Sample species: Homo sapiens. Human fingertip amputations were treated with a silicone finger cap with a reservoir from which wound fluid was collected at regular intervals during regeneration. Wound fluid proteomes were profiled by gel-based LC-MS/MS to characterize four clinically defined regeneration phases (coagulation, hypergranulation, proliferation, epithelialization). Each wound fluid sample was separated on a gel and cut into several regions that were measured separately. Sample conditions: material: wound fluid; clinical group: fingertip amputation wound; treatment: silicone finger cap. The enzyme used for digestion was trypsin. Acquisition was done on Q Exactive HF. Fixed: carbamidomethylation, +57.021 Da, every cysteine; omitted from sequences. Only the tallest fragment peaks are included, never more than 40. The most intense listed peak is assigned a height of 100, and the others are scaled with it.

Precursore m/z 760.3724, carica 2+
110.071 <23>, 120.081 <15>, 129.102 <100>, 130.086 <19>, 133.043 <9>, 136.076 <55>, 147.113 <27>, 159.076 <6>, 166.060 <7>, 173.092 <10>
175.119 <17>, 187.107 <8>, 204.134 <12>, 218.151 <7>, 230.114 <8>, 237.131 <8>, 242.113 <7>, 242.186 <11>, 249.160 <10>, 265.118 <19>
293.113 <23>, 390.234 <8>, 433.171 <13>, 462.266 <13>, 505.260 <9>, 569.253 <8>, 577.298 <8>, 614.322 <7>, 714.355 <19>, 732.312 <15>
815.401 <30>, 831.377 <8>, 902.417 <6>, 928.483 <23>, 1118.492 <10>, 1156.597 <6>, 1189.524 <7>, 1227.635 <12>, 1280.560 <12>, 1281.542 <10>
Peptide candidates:
* YEAS(+27.99)ILTHDSSIR	70%
Observed mass: 1518.730 Da
Marked peaks:
110.071 <23> immonium H, 120.081 <15> unknown, 129.102 <100> unknown, 130.086 <19> unknown, 133.043 <9> unknown, 136.076 <55> immonium Y, 147.113 <27> unknown, 159.076 <6> unknown, 166.060 <7> unknown, 173.092 <10> unknown
175.119 <17> y1, 187.107 <8> unknown, 204.134 <12> unknown, 218.151 <7> unknown, 230.114 <8> unknown, 237.131 <8> unknown, 242.113 <7> unknown, 242.186 <11> unknown, 249.160 <10> unknown, 265.118 <19> a2
293.113 <23> b2, 390.234 <8> unknown, 433.171 <13> unknown, 462.266 <13> y4, 505.260 <9> unknown, 569.253 <8> unknown, 577.298 <8> y5, 614.322 <7> y11^2, 714.355 <19> y6, 732.312 <15> unknown
815.401 <30> y7, 831.377 <8> unknown, 902.417 <6> unknown, 928.483 <23> y8, 1118.492 <10> unknown, 1156.597 <6> y10, 1189.524 <7> unknown, 1227.635 <12> y11, 1280.560 <12> unknown, 1281.542 <10> unknown